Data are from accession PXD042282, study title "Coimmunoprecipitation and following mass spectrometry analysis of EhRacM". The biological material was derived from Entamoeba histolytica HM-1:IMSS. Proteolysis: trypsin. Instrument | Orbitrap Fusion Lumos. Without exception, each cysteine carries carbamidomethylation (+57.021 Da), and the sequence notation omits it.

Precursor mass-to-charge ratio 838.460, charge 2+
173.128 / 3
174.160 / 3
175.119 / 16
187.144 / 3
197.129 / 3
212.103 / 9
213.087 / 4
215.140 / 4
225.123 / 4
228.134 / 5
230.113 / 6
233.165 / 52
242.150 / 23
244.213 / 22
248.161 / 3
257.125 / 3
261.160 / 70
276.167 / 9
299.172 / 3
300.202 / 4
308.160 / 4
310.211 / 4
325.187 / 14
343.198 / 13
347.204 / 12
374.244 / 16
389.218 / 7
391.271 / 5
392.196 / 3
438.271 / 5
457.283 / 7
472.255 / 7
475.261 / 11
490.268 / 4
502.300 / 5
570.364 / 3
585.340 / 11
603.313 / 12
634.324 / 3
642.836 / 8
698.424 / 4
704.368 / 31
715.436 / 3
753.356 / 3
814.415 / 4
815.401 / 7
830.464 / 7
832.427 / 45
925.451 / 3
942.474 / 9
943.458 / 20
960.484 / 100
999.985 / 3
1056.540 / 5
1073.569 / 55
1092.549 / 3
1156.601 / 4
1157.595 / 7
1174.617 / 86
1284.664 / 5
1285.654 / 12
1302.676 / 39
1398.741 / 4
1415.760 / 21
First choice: LFLQTIQQTQQATR
Confidence in the match: almost certain
Next best: none found
PTMs: none; Calculated mass: 1674.9053 Da; Share of listed intensity explained: 86%; Cleavages seen: 11 of 13; Protein match: Putative transcription enhancer protein (EHI_140650, C4M3N7); Protein positions: 634-647; Species: Entamoeba histolytica; Neutral mass: 1674.905 Da; Stretches of unproven order: L1-F2, T9-Q10
Fragment matches: y8 = 960.48, y10 = 1174.62, b2 = 261.16, y9 = 1073.57, a2 = 233.17, y7 = 832.43, y11 = 1302.68, y6 = 704.37, LQ internal = 242.15, y12 = 1415.76, y8-NH3 = 943.46, b3 = 374.24, y1 = 175.12, LQT-H2O internal = 325.19, LQT internal = 343.20, y11-NH3 = 1285.65, y3 = 347.20, y4 = 475.26, b5-H2O = 585.34, y2 = 276.17, QT-H2O internal = 212.10, y8-H2O = 942.47, y11-H2O++ = 642.84, y10-NH3 = 1157.60, FLQ internal = 389.22, y7-NH3 = 815.40, QT internal = 230.11, y9-NH3 = 1056.54, y11-H2O = 1284.66, b4 = 502.30, y7-H2O = 814.42, y10-H2O = 1156.60, TI internal = 215.14, FLQT internal = 490.27, y12-NH3 = 1398.74, b6-H2O = 698.42, TI-H2O internal = 197.13, TI-CO internal = 187.14, QQ internal = 257.13